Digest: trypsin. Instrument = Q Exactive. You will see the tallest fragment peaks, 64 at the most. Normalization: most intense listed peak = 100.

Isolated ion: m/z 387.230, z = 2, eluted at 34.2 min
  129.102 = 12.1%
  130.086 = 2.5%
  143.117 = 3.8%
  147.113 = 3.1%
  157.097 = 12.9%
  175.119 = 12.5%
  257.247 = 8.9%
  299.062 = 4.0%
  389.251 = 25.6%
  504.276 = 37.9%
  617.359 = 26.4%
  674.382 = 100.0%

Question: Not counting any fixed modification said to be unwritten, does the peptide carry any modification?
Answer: No, there is none to report.

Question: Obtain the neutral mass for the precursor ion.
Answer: 772.445 Da, obtained as 2 × (m/z − 1.00728).

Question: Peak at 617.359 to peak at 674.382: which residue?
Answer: The separation is 57.023, consistent with glycine (G) at residue mass 57.021.

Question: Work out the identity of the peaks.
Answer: y1 +R = 175.119 | y3 +TL = 389.251 | y4 +D = 504.276 | y5 +L = 617.359 | y6 +G = 674.382 | b2 +VG = 157.097 | a2 = 129.102

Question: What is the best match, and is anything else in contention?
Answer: VGLDTLR (prob. 0.99)

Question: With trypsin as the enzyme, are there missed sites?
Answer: Count: 0.

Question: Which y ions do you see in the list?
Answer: y1, y3, y4, y5 and y6.